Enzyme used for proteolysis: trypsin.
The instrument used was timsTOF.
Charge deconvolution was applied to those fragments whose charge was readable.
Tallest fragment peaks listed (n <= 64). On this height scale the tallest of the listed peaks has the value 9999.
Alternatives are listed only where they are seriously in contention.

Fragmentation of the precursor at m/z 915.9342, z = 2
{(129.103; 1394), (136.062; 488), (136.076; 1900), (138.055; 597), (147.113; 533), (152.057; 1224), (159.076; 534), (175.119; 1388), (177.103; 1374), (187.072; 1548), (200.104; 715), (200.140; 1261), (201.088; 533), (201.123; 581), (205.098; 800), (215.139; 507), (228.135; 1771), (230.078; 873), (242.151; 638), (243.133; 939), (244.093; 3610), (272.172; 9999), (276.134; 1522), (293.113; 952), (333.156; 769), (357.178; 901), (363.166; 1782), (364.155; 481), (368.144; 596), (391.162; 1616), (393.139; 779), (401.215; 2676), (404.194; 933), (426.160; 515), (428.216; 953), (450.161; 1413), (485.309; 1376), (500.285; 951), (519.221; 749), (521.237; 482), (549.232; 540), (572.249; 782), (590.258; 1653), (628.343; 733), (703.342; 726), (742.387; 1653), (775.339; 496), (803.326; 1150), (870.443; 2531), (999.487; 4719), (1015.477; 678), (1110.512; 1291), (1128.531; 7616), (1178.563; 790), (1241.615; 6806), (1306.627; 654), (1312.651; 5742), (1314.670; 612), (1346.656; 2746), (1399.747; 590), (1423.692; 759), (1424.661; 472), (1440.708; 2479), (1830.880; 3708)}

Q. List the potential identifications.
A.
1) DAGFQALEEQNQVEPR (confidence 0.99)

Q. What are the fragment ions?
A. 175.119: y1, 272.172: y2, 401.215: y3, 500.285: y4, 628.343: y5, 742.387: y6, 870.443: y7, 999.487: y8, 1128.531: y9, 1241.615: y10, 1312.651: y11, 1440.708: y12, 187.072: b2, 244.093: b3, 391.162: b4, 519.221: b5, 590.258: b6, 703.342: b7, 1110.512: y9-H2O, 1423.692: y12-NH3, 572.249: b6-H2O, 159.076: a2, 363.166: a4, 177.103: GF-CO internal, 200.104: QA internal, 200.140: QV-CO internal, 205.098: GF internal, 215.139: LE-CO internal, 228.135: QV internal, 243.133: LE internal, 276.134: FQ internal, 333.156: GFQ internal, 357.178: QVE internal, 404.194: AGFQ internal

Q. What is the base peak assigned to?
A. m/z 272.172 represents y2, namely the last 2 residues (PR), charge 1+.

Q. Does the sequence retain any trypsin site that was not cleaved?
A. No, none.

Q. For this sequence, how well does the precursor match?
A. The expected m/z is 915.9345, making the error -0.3 ppm.

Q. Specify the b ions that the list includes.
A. b2, b3, b4, b5, b6 and b7.